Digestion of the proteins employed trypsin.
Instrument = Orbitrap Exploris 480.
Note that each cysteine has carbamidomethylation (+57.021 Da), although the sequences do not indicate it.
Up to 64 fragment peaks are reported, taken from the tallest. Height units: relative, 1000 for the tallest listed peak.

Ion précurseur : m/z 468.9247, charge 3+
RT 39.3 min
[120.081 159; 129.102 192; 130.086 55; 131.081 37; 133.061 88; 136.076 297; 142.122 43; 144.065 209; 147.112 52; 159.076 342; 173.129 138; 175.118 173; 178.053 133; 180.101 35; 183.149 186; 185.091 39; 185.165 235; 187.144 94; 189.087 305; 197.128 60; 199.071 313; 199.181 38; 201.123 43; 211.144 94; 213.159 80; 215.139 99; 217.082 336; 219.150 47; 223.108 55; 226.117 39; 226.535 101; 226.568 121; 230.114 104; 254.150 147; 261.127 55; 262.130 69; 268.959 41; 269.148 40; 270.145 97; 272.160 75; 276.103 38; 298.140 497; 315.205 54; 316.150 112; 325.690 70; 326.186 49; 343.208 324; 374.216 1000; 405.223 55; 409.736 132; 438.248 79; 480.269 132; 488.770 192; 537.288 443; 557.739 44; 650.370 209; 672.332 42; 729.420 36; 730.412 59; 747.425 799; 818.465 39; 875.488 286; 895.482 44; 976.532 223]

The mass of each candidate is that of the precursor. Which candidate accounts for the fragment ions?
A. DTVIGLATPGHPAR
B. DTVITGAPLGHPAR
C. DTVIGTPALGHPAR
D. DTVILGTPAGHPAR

It's B: DTVITGAPLGHPAR.

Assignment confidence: 0.99
Peak identities:
  131.081 internal TG-CO
  159.076 internal TG
  173.129 internal TV-CO
  175.118 y1
  183.149 internal PL-CO
  185.165 internal VI-CO
  187.144 internal IT-CO
  189.087 a2
  197.128 internal IT-H2O
  199.071 b2-H2O
  201.123 internal TV
  211.144 internal PL
  213.159 internal VI
  215.139 internal IT
  217.082 b2
  226.117 internal GAP
  230.114 internal TGA
  254.150 internal ITG-H2O
  269.148 y5^2
  272.160 internal ITG
  298.140 b3-H2O
  316.150 b3
  325.690 y6^2
  326.186 y3-NH3
  343.208 y3
  374.216 y7^2
  405.223 internal PLGH
  409.736 y8^2
  438.248 y9^2
  480.269 y4
  488.770 y10^2
  537.288 y5
  650.370 y6
  747.425 y7
  818.465 y8
  875.488 y9
  976.532 y10